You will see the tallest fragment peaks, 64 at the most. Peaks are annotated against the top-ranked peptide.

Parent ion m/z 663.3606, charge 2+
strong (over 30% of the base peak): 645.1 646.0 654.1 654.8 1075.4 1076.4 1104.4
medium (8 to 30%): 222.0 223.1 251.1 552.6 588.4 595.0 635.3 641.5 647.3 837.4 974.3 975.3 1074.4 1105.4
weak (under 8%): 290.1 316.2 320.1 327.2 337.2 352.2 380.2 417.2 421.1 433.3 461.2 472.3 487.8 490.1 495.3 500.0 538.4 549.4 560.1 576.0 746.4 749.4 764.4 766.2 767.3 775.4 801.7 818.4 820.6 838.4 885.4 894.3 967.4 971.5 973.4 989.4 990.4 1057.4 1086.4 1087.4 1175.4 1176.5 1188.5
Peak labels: y2 +AK(+4) at 222.0 | y3 +D at 337.2 | y7 at 766.2 | y8 +A at 837.4 | y9 +H at 974.3 | y9++ at 487.8 | y10 +T at 1075.4 | y11 +L at 1188.5 | y11++ at 595.0 | b2 +HL at 251.1 | b3 +T at 352.2 | b5 +HA at 560.1 | b7 +QS at 775.4 | b9 +TL at 989.4 | b10 +D at 1104.4 | b10++ at 552.6 | b11 +A at 1175.4 | b11++ at 588.4 | y10-H2O at 1057.4 | b9-H2O at 971.5 | b10-H2O at 1086.4 | a2 at 223.1 | a4 at 461.2 | precursor-H2O++ at 654.1 | y7 iso1 at 767.3 | y8 iso1 at 838.4 | y9 iso1 at 975.3 | b9 iso1 at 990.4 | y10 iso1 at 1076.4 | b10 iso1 at 1105.4 | b11 iso1 at 1176.5
Peptide: HLTHAQSTLDAK(+4)
ID confidence: 0.99
Also possible: none found
PTMs: a SILAC label on K12
Chemical formula: C56H88[2H]4N18O19
Theoretical neutral mass: 1324.7037 Da
Share of listed intensity explained: 55%
Cleavages seen: 9 of 11
Taxon: Homo sapiens
Order taken from the database: Q6-S7, T8-L9

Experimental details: Source species: Homo sapiens. Conditions of this sample: strain: 293T; material: cell lysate; extract: streptavidin affinity purification. The protein sample was treated with trypsin for digestion. MS instrument: LTQ Orbitrap Velos. The fragment scans are low resolution (about ±0.5 m/z).